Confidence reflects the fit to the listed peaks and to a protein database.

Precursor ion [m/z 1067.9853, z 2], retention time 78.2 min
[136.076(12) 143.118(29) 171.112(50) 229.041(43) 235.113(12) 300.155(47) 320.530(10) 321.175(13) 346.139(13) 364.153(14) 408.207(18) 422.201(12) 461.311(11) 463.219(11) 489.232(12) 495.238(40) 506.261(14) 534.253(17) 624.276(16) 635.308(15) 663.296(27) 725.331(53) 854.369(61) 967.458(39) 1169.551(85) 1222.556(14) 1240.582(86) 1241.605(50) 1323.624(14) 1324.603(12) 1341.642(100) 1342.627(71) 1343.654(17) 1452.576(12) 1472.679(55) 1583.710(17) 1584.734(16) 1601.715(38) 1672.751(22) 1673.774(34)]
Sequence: GLEYAEMTATTLETESSSSK (99%)
Mods: none
Backbone bonds with an ion: 15 of 19
Protein: Neurobeachin (NBEA, Q8NFP9)
Taxon: Homo sapiens
Fragment ions: 1341.642 = y13, 1240.582 = y12, 1169.551 = y11, 854.369 = y8, 1472.679 = y14, 725.331 = y7, 171.112 = b2, 300.155 = b3, 495.238 = y5, 967.458 = y9, 1601.715 = y15, 143.118 = a2, 663.296 = b6, 1672.751 = y16, 408.207 = y4, 534.253 = b5, 1583.710 = y15-H2O, 624.276 = y6, 1323.624 = y13-H2O, 1222.556 = y12-H2O, 506.261 = a5, 321.175 = y3, 136.076 = imm(Y), 1324.603 = y13-NH3, 463.219 = b4

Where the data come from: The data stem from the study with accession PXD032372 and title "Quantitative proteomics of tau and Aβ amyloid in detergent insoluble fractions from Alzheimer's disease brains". Source species: Homo sapiens. Experimental condition: material: frontal cortex; clinical group: Alzheimer's disease. The digesting enzyme was trypsin. Mass spectrometer Orbitrap Eclipse, fragmentation HCD.